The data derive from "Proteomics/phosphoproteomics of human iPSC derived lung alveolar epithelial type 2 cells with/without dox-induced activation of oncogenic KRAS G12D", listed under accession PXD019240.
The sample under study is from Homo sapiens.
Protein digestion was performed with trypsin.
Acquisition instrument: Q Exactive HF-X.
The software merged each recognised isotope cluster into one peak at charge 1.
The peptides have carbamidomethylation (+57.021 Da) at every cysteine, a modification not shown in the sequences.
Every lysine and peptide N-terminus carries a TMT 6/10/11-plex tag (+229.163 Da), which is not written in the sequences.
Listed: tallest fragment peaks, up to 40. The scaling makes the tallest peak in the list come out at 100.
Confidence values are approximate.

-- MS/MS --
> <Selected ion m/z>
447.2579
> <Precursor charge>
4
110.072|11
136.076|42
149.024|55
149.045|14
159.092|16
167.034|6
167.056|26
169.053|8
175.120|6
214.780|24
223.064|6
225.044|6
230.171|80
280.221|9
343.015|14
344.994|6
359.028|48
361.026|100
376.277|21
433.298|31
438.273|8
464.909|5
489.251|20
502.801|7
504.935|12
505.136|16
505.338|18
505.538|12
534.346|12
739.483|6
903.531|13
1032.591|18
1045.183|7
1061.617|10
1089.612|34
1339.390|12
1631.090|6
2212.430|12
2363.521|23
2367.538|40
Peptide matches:
1. SGDWKGYTGK - 99%
PTMs: only the fixed ones
Calculated monoisotopic mass: 1785.0030 Da
Precursor error: -0.3 ppm
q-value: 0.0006
Protein: Glucose-6-phosphate isomerase (GPI, P06744)
Protein positions: 138-147
Precursor neutral mass: 1785.002 Da
Order not fixed by the main ion series: S1-D3, W4-K5
Peaks accounted for:
136.076  immonium Y
159.092  immonium W
230.171  whole tag
376.277  y1
433.298  y2
489.251  b3
534.346  y3
1032.591  b5
1061.617  a6
1089.612  b6